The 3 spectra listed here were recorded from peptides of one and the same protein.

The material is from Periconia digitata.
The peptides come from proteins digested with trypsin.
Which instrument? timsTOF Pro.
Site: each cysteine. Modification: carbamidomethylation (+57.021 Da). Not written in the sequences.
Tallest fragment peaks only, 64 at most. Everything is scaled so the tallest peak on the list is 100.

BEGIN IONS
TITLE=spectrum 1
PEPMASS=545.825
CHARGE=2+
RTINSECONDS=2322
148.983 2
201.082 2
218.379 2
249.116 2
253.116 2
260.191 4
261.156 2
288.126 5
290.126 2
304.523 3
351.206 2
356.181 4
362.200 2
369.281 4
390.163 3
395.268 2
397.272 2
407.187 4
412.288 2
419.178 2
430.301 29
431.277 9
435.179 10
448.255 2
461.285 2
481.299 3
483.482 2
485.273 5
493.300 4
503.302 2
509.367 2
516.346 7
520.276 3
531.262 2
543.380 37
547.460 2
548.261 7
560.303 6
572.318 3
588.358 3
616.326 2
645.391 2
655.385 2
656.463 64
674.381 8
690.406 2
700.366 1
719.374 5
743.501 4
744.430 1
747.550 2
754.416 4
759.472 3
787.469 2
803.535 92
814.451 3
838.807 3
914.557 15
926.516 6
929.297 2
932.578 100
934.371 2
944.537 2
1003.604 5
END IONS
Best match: SAEFLLGLLK
Certainty: 0.99
Other possibilities: none
Ions assigned: 260.191 = y2, 261.156 = int FL, 407.187 = a4, 412.288 = y4-H2O, 430.301 = y4, 435.179 = b4, 493.300 = y9-H2O²⁺, 543.380 = y5, 548.261 = b5, 656.463 = y6, 700.366 = b7-H2O, 803.535 = y7, 914.557 = y8-H2O, 926.516 = b9-H2O, 932.578 = y8, 944.537 = b9, 1003.604 = y9

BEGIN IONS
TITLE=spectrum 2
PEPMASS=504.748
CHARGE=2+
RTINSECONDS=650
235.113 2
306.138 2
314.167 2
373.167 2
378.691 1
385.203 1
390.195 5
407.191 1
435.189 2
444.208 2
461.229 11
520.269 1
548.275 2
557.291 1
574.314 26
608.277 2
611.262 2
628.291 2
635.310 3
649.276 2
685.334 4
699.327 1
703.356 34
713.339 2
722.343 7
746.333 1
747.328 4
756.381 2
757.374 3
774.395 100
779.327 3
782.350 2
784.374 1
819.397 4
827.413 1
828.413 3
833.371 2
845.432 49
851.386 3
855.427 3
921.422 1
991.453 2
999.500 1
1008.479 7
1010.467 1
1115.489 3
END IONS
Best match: YAAEIANEK
Certainty: 0.99
Other possibilities: none
Ions assigned: 306.138 = b3, 314.167 = int AEI, 373.167 = y3-NH3, 378.691 = y7-H2O²⁺, 385.203 = int AAEI, 390.195 = y3, 407.191 = a4, 435.189 = b4, 444.208 = y4-NH3, 461.229 = y4, 520.269 = a5, 548.275 = b5, 557.291 = y5-NH3, 574.314 = y5, 703.356 = y6, 756.381 = y7-H2O, 757.374 = y7-NH3, 774.395 = y7, 827.413 = y8-H2O, 828.413 = y8-NH3, 845.432 = y8

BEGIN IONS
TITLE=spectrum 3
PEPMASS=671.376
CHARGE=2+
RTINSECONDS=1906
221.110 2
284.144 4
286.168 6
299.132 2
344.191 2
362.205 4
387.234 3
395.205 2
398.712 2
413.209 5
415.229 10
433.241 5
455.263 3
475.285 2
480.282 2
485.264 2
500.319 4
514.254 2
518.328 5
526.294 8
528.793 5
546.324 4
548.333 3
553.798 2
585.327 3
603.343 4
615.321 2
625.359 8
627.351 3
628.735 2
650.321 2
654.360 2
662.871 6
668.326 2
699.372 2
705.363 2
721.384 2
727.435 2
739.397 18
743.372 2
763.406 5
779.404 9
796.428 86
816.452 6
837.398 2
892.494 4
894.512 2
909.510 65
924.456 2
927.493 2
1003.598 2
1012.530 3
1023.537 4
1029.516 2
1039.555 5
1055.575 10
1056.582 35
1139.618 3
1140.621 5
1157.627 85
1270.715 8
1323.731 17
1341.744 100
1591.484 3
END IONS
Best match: ALTFLGNVLEHK
Certainty: 0.99
Other possibilities: none
Ions assigned: 344.191 = int LTF-H2O, 362.205 = int LTF, 395.205 = y3-H2O, 398.712 = y7²⁺, 413.209 = y3, 415.229 = b4-H2O, 433.241 = b4, 455.263 = y8²⁺, 475.285 = int LTFL, 518.328 = a5, 526.294 = y4, 528.793 = y9²⁺, 546.324 = b5, 585.327 = b6-H2O, 603.343 = b6, 625.359 = y5, 627.351 = y11-NH3²⁺, 662.871 = precursor-NH3²⁺, 699.372 = b7-H2O, 721.384 = y6-H2O, 739.397 = y6, 779.404 = y7-NH3, 796.428 = y7, 816.452 = b8, 892.494 = y8-NH3, 909.510 = y8, 1039.555 = y9-NH3, 1056.582 = y9, 1139.618 = y10-H2O, 1140.621 = y10-NH3, 1157.627 = y10, 1270.715 = y11, 1341.744 = precursor

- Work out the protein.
  Large ribosomal subunit protein uL22 (PDIGIT_LOCUS9405, A0A9W4UIG9).

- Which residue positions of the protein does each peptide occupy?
  YAAEIANEK (4-12), ALTFLGNVLEHK (43-54), SAEFLLGLLK (86-95).

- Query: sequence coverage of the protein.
  Coverage 17% (31/183 residues).